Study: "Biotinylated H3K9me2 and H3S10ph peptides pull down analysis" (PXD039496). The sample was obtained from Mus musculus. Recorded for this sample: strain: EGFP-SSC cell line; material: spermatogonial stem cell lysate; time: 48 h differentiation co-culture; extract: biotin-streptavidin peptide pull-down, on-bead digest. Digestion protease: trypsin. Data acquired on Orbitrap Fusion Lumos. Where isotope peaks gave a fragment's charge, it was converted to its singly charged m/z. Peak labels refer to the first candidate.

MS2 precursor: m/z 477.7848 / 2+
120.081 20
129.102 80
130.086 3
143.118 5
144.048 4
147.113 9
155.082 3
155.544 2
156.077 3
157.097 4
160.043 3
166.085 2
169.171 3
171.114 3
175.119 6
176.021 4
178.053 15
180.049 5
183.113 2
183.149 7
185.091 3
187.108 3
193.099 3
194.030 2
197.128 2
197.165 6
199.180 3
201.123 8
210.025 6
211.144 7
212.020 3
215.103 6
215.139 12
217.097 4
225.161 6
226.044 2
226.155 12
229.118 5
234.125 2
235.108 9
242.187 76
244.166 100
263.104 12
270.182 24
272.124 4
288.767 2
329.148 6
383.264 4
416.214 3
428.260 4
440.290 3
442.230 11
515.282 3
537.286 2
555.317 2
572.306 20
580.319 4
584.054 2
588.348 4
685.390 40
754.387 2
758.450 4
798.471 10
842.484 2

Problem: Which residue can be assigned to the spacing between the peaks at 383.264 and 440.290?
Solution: Measured gap 57.026 versus residue mass 57.021: a match to glycine (G).

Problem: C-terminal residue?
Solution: Lysine (K)

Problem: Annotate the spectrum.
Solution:
147.113 y1
244.166 y2
416.214 y4
515.282 y5
572.306 y6
685.390 y7
798.471 y8
157.097 b1
270.182 b2
383.264 b3
440.290 b4
130.086 y1-NH3
226.155 y2-H2O
129.102 a1
242.187 a2
143.118 int(LG-CO)
171.114 int(LG)
272.124 int(VGD)
329.148 int(GVGD)

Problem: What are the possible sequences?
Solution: (+57.02)-VLLGVGDPK [very likely]